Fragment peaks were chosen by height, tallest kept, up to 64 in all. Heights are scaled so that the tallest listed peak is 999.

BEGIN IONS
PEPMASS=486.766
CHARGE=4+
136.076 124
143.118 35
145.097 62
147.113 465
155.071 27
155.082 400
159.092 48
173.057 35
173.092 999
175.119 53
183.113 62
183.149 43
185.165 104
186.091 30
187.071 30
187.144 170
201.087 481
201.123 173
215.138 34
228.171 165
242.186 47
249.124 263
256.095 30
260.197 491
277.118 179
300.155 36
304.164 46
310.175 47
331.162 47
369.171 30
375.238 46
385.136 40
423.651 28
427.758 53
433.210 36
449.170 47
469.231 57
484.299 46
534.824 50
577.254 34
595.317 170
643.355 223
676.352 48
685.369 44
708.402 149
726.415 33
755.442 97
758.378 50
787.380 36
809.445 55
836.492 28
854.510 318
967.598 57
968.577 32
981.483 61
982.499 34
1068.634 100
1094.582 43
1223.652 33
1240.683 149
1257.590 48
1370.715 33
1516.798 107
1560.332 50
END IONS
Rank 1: AEVKFEGDTLVN[-17.0265]RIELK
Estimated confidence: leaning
Precursor neutral mass: 1943.035 Da
Assigned peaks: 147.113 y_1 | 173.057 GD internal | 173.092 a_2 | 187.071 EG internal | 187.144 TL-CO internal | 201.087 b_2 | 215.138 TL internal | 228.171 VK internal | 242.186 y_2-H2O | 249.124 FE-CO internal | 260.197 y_2 | 277.118 FE internal | 300.155 b_3 | 310.175 LVN[-17.0265] internal | 375.238 VKF internal | 427.758 y_7^2+ | 449.170 FEGD internal | 484.299 y_8^2+ | 534.824 y_9^2+ | 685.369 y_12^2+ | 755.442 y_6 | 836.492 y_7-H2O | 854.510 y_7 | 967.598 y_8 | 1068.634 y_9 | 1223.652 y_11-NH3 | 1240.683 y_11 | 1516.798 y_13

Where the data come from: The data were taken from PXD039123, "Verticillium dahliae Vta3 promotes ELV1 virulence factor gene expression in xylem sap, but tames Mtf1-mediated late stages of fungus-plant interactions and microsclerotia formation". Derived from Verticillium dahliae JR2. Sample details: strain: JR2; material: mycelium; medium: potato dextrose medium; time: 5 days growth; extract: GFP-Trap pull-down eluate. The enzyme used for digestion was trypsin. Tandem mass spectra were obtained on Q Exactive HF. Note that fragments of known charge are reported as if singly charged.